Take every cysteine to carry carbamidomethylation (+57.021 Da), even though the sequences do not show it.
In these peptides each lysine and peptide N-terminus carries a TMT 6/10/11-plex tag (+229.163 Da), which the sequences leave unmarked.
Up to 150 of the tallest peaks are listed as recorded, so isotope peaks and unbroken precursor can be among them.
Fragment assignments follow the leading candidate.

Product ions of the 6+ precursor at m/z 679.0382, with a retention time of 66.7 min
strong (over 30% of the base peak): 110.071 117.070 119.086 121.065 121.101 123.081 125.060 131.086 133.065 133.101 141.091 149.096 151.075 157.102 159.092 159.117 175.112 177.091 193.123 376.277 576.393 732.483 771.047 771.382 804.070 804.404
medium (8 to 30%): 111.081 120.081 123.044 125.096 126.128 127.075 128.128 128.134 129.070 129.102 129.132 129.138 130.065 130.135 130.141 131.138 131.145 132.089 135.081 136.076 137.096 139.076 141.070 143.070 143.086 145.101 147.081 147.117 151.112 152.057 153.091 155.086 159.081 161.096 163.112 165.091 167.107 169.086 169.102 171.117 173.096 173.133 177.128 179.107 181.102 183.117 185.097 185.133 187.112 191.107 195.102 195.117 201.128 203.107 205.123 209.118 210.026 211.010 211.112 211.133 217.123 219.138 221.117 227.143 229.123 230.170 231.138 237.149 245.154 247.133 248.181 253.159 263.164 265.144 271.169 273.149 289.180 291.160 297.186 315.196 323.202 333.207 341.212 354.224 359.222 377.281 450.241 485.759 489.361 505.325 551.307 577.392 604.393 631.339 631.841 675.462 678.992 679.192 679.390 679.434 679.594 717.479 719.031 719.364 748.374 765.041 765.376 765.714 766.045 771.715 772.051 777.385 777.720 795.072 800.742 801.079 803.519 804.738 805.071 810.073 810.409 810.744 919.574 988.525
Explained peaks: 110.07 imm(H), 126.13 tag reporter, 128.13 tag reporter, 128.13 tag reporter, 129.13 tag reporter, 129.14 tag reporter, 130.14 tag reporter, 130.14 tag reporter, 131.14 tag reporter, 131.15 tag reporter, 159.09 imm(W), 230.17 tag ion, 354.22 b5++, 376.28 y1, 377.28 y1 isotope, 489.36 y2, 576.39 y3, 577.39 y3 isotope, 631.34 b10++, 631.84 b10++ isotope, 675.46 y4, 719.03 b18+++, 719.36 b18+++ isotope, 732.48 y5, 803.52 y6, 810.07 b21+++, 810.41 b21+++ isotope, 810.74 b21+++ 2nd isotope
Sequence: LGVHALSCHGWVLGEHGDSSVPVWSGVNVAGVSLK
Conf.: 0.90
Calculated monoisotopic mass: 4068.1409 Da
Precursor mass error: +10.9 ppm
Bonds covered: 10 of 34
Species: Mus musculus
Order not fixed by the main ion series: L1-A5, L6-G10, W11-D18, S19-V21, P22-V29

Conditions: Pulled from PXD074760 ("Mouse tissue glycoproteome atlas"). Biological source: Mus musculus. This study builds a tissue-resolved N-glycoproteome and proteome atlas of adult male and female C57BL/6N mice across 19 tissues to find sex-linked glycosylation differences. For each tissue, digests from five male and five female mice plus a pooled reference were TMT11plex-labelled, then analysed as HILIC-enriched glycopeptide and unenriched peptide fractions. Recorded for this sample: strain: C57BL/6N; material: small intestine; extract: glycopeptide enriched (ZIC-HILIC); sex: 5 male and 5 female mice plus pooled reference in one TMT set. Peptides were produced with trypsin as the protease. Fragmentation: HCD; instrument: Orbitrap Exploris 240.